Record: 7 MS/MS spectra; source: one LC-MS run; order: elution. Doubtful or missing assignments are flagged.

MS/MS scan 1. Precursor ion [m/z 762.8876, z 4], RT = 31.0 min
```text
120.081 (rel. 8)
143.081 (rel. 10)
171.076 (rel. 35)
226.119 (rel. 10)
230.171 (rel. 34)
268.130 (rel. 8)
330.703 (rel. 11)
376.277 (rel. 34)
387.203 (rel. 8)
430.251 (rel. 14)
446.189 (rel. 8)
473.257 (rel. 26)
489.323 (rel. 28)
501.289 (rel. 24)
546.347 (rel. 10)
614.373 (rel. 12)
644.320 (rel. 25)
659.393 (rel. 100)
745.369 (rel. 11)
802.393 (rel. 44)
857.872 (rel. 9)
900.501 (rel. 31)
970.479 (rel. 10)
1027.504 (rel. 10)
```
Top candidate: (tmt)-GADGNTGPAGPAGPLGSAGPP(ox)GFP(ox)GAP(ox)GP(ox)K(tmt), probability 30%
Identified fragments: immonium F at 120.081 | int(P(ox)G-CO) at 143.081 | int(P(ox)G) at 171.076 | int(GPA) at 226.119 | whole tag at 230.171 | int(GPP(ox)) at 268.130 | y1 at 376.277 | b3 at 473.257 | y2 at 489.323 | y3 at 546.347 | b5 at 644.320 | y4 at 659.393 | b6 at 745.369 | b7 at 802.393 | y7 at 900.501 | b9 at 970.479 | b10 at 1027.504

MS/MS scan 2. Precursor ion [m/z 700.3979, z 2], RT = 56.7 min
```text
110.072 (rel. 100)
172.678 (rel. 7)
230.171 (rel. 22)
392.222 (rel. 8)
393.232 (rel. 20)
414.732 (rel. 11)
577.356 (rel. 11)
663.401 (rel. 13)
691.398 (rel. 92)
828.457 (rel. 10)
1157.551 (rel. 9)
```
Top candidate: (tmt)-YIANHVLNNL, probability 65%
Identified fragments: immonium H at 110.072 | whole tag at 230.171 | b1 at 393.232 | b5^2 at 414.732 | b3 at 577.356 | a4 at 663.401 | b4 at 691.398 | b5 at 828.457

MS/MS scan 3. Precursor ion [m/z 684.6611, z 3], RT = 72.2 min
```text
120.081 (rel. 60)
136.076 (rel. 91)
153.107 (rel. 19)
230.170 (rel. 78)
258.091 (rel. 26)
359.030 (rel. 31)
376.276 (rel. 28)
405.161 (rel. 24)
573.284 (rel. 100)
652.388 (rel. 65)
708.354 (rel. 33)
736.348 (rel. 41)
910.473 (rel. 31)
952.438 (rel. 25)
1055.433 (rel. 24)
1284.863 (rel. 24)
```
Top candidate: (tmt)-DNNYFC(cam)VPC(cam)FEK(tmt) isolated at M+1, probability 75%
Identified fragments: immonium F at 120.081 | immonium Y at 136.076 | whole tag at 230.170 | int(PC(cam)) at 258.091 | y1 at 376.276 | int(PC(cam)F) at 405.161 | b3 at 573.284 | y3 at 652.388 | a4 at 708.354 | b4 at 736.348

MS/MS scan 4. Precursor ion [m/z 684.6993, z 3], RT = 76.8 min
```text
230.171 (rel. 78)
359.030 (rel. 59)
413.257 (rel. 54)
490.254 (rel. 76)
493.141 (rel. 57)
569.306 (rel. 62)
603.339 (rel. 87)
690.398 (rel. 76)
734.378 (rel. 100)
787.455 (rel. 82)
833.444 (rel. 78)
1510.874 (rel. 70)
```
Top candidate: (tmt)-EMIMVSPFTPAENK(tmt), probability 90%
Identified fragments: whole tag at 230.171 | b2 at 490.254 | b3 at 603.339 | y4 at 690.398 | b4 at 734.378 | y5 at 787.455 | b5 at 833.444

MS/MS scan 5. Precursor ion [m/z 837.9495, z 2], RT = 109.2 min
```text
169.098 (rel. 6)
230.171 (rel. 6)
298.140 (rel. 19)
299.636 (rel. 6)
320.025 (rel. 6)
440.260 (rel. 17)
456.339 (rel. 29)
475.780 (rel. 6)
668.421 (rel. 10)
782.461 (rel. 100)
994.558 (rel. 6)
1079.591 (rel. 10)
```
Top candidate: (tmt)-LIPDNPAEMALVY, probability 90%
Identified fragments: int(PA) at 169.098 | whole tag at 230.171 | int(PAE) at 298.140 | b2 at 456.339 | b4 at 668.421 | b5 at 782.461 | b8 at 1079.591

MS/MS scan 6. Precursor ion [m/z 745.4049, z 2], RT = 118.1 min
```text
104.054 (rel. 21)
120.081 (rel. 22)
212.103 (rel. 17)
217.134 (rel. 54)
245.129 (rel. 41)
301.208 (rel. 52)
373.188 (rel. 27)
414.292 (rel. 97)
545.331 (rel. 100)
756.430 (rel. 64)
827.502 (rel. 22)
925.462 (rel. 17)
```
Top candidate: (tmt)-ALMPNVPFQML, probability 80%
Identified fragments: immonium M at 104.054 | immonium F at 120.081 | int(PN) at 212.103 | int(PF-CO) at 217.134 | int(PF) at 245.129 | b1 at 301.208 | y3-H2O at 373.188 | b2 at 414.292 | b3 at 545.331 | b5 at 756.430

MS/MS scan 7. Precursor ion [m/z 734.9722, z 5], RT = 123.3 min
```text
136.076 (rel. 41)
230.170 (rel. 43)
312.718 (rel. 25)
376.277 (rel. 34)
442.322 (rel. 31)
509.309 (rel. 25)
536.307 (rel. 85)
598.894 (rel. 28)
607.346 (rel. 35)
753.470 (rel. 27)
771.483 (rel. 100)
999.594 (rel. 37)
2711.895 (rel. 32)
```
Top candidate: (tmt)-VIVTEIDPINALQAAMEGYEVTTMDEAC(cam)K(tmt) isolated at M+1, probability 60%
Identified fragments: immonium Y at 136.076 | whole tag at 230.170 | y1 at 376.277 | b2 at 442.322 | int(PINAL) at 509.309 | y2 at 536.307 | y3 at 607.346 | b5-H2O at 753.470 | b5 at 771.483 | b7 at 999.594

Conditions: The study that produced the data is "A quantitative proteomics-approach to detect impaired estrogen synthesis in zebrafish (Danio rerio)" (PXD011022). Source organism: Danio rerio. Conditions of this sample: material: liver; time: 21 days exposure. Proteolysis: trypsin. Source instrument: Q Exactive.